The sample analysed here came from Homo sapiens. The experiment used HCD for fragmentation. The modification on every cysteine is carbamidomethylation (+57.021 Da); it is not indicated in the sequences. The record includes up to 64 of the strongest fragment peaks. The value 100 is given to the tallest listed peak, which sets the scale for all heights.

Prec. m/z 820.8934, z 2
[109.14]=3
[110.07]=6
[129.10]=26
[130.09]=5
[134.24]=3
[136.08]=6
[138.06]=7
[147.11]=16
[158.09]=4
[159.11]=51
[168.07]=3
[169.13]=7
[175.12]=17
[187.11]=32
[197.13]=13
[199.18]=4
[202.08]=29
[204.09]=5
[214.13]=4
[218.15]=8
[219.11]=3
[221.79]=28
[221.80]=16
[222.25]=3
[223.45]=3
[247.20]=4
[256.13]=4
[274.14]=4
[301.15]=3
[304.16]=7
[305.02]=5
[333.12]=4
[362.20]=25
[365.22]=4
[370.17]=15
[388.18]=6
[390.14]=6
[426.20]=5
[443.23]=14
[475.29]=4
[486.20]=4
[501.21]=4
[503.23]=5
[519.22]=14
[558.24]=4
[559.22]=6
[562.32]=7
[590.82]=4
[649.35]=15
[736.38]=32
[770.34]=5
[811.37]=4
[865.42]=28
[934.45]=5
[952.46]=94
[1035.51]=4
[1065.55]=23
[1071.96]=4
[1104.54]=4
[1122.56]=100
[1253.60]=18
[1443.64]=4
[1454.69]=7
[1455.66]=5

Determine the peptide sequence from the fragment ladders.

The precursor's neutral mass is 1639.772 Da, given m/z 820.8934 and charge 2+.

Here is the y series, read from the C-terminus and starting from water plus a proton (19.018):
y1 147.11: +128.09 = K
y2 218.15: +71.04 = A
y4 362.20: +144.05 = a mass that would fit G + S
y5 475.29: +113.09 = L/I
y6 562.32: +87.03 = S
y7 649.35: +87.03 = S
y8 736.38: +87.03 = S
y9 865.42: +129.04 = E
y10 952.46: +87.04 = S
y11 1065.55: +113.09 = L/I
y12 1122.56: +57.01 = G
y13 1253.60: +131.04 = M
y15 1454.69: +201.09 = a mass that would fit N + S
Step from the last y ion to MH+: 186.09 = a mass that would fit W, or S + V

Reading from the N-terminal end, the b series starts at a proton (1.007):
b2 187.11: +186.10 = a mass that would fit S + V
b3 274.14: +87.03 = S
b4 388.18: +114.04 = N
b5 519.22: +131.04 = M

Partial sequence: [186.10 Da]SNMGLSESSSL[144.05 Da]AK. Any L could be I.

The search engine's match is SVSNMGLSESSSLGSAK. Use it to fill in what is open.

186.10 Da is SV, whose residues add up to 186.100.
144.05 Da is GS, whose residues add up to 144.053.
Its calculated mass is 1639.772 Da, and the precursor gives 1639.772.

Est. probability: 99%
Marked peaks:
  1122.56 y(12)
  952.46 y(10)
  159.11 a(2)
  187.11 b(2)
  736.38 y(8)
  202.08 internal SN
  865.42 y(9)
  129.10 y(1)-H2O
  362.20 y(4)
  1065.55 y(11)
  1253.60 y(13)
  147.11 y(1)
  370.17 b(4)-H2O
  649.35 y(7)
  519.22 b(5)
  218.15 y(2)
  1454.69 y(15)
  562.32 y(6)
  388.18 b(4)
  390.14 internal SNMG
  559.22 b(6)-NH3
  934.45 y(10)-H2O
  130.09 y(1)-NH3
  558.24 b(6)-H2O
  274.14 b(3)
  475.29 y(5)
  256.13 b(3)-H2O
  333.12 internal SNM
  501.21 b(5)-H2O
  301.15 internal VSN